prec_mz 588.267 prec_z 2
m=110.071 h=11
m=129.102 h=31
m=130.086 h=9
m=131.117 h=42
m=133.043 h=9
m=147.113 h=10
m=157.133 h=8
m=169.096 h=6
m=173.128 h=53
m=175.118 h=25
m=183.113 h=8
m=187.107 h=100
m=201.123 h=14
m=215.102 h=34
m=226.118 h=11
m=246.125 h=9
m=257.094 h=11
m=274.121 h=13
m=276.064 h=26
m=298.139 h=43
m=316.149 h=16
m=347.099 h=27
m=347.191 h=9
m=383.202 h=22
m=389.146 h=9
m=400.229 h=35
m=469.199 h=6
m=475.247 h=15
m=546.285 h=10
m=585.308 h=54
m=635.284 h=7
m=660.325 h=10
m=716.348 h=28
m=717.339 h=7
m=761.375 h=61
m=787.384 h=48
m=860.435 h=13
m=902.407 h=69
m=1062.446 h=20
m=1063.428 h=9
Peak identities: 175.118 y1 +R, 400.229 y3 +PQ, 585.308 y5 +GQ, 716.348 y6 +M, 787.384 y7 +A, 902.407 y8 +D, 1062.446 y9 +C[Carbamidomethyl], 274.121 b2 +IC[Carbamidomethyl], 389.146 b3 +D, 383.202 y3-NH3, 246.125 a2, 347.099 int C[Carbamidomethyl]DA, 133.043 Imm-C(cam)
Sequence: IC[Carbamidomethyl]DAMGQPQR
Estimated probability: 99%
PTMs: carbamidomethylation on C2
Intensity explained: 39%
Backbone bonds with an ion: 7 of 9
Source protein: DNA-directed RNA polymerases I, II, and III subunit RPABC1 (DASC09_012940, A0AAV5QGW7)
Neutral mass: 1174.519 Da

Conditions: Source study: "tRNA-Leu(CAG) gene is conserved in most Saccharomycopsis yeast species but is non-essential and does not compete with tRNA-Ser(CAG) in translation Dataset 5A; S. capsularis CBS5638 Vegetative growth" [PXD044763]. Organism: Saccharomycopsis capsularis. Sample details: strain: CBS5638; material: cells; time: 3 days (vegetative growth); medium: YPD agar. The proteins underwent trypsin digestion. Acquisition instrument: Q Exactive. Charge deconvolution was applied to those fragments whose charge was readable.